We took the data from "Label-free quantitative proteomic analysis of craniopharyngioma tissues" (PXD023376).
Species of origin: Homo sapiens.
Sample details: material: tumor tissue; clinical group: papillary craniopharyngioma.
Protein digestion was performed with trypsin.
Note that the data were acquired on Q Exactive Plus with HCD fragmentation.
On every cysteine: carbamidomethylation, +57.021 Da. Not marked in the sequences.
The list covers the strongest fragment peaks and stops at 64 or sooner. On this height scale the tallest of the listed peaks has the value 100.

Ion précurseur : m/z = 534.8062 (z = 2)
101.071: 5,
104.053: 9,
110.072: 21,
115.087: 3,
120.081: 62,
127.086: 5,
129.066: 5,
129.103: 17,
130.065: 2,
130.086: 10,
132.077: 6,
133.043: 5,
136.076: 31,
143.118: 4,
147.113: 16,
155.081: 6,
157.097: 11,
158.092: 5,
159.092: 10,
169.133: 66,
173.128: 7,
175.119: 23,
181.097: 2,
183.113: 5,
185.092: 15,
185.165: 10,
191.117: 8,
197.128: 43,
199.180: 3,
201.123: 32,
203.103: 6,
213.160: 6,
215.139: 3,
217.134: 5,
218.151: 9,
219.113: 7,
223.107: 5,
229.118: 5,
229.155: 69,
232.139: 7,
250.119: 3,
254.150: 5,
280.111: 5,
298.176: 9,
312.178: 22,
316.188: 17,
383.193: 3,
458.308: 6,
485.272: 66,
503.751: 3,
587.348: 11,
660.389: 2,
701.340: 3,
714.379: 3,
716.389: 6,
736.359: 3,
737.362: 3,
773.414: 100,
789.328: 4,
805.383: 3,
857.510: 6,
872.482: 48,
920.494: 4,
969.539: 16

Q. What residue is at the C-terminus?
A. R, arginine.

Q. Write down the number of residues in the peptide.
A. It contains 10 residues.

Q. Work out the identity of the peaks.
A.
  129.103 int VG-CO
  157.097 int VG
  158.092 y1-NH3
  169.133 a2
  175.119 y1
  197.128 b2
  232.139 y2
  254.150 int PVG
  383.193 int PVGE
  458.308 y4
  485.272 y9++
  587.348 y5
  716.389 y6
  773.414 y7
  872.482 y8
  969.539 y9

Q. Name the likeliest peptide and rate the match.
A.
#1 VPVGEELLGR: near certain